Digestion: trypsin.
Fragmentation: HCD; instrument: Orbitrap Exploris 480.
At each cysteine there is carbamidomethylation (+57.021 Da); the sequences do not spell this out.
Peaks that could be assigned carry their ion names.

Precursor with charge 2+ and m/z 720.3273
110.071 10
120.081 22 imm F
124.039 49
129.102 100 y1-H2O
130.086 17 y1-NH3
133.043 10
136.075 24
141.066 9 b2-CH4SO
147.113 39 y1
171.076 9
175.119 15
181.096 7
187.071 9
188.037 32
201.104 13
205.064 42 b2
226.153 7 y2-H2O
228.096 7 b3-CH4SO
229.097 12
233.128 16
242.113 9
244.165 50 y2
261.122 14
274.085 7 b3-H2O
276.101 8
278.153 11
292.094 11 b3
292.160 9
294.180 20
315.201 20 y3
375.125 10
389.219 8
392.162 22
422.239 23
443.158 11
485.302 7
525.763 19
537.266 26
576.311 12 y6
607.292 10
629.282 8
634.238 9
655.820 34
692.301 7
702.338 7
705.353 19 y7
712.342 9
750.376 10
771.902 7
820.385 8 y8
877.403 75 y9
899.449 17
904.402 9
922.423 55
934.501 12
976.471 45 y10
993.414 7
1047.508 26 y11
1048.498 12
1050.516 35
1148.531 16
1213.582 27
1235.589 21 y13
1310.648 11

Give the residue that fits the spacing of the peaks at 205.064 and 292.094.
The gap is 87.030, which matches serine (S), residue mass 87.032.

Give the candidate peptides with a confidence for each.
GM[Oxidation]STAVGDEGGFAPK, probability 0.99

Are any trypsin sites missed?
It has none.

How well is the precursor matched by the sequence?
Compared with the calculated m/z (720.3272), the error amounts to +0.1 ppm.

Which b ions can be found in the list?
b2 and b3.